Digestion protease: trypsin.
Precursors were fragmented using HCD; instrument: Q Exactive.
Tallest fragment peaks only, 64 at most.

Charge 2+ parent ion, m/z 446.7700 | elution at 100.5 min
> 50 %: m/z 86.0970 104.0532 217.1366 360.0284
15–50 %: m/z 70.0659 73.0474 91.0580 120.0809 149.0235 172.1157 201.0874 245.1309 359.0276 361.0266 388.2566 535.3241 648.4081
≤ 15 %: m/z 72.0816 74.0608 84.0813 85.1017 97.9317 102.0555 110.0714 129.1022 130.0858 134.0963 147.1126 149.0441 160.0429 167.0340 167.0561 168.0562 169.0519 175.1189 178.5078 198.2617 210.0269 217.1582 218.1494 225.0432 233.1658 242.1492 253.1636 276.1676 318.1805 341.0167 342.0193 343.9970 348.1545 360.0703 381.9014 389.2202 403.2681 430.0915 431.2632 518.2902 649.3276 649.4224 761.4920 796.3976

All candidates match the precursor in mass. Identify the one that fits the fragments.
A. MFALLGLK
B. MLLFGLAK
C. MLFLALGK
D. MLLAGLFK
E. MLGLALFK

Best fit: B

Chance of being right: 99%
Labelled peaks:
Imm-K-NH3	84.0813
Imm-L/I	86.0970
Imm-M	104.0532
Imm-F	120.0809
y1-H2O+	129.1022
y1-NH3+	130.0858
y1+	147.1126
a2+	217.1366
y2+	218.1494
GLA internal	242.1492
b2+	245.1309
LFG internal	318.1805
y4+	388.2566
FGLA internal	389.2202
LLFG internal	431.2632
y5+	535.3241
y6+	648.4081
y7+	761.4920